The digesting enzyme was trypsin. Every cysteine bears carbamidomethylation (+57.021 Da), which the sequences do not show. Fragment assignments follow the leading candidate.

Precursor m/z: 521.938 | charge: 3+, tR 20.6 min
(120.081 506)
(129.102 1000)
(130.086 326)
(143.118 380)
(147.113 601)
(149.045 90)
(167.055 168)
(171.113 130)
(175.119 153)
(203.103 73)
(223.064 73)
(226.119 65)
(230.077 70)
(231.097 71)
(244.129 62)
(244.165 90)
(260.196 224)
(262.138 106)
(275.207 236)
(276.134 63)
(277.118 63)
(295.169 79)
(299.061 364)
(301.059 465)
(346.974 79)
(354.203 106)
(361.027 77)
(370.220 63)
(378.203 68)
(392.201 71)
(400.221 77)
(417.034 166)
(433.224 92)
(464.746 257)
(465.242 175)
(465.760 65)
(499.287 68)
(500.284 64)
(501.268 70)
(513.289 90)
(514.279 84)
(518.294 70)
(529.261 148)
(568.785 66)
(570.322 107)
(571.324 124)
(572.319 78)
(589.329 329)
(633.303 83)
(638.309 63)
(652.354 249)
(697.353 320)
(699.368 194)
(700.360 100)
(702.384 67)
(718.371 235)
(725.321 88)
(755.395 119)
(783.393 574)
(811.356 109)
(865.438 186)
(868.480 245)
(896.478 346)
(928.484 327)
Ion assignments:
* 120.081 = imm(F)
* 129.102 = y1-H2O
* 130.086 = y1-NH3
* 143.118 = a2
* 147.113 = y1
* 171.113 = b2
* 275.207 = y2
* 295.169 = y5++
* 400.221 = int(KEAA)
* 433.224 = y7++
* 499.287 = b5
* 500.284 = y4-H2O
* 501.268 = y4-NH3
* 518.294 = y4
* 568.785 = y10++
* 570.322 = b6
* 571.324 = y5-H2O
* 589.329 = y5
* 633.303 = y11++
* 697.353 = y12++
* 699.368 = b7
* 700.360 = y6-H2O
* 718.371 = y6
* 865.438 = y7
ID: AVKEAAEFEAQDKK
Estimated confidence: very high
Measured neutral mass: 1562.792 Da | Order taken from the database: A1-V2, Q11-D12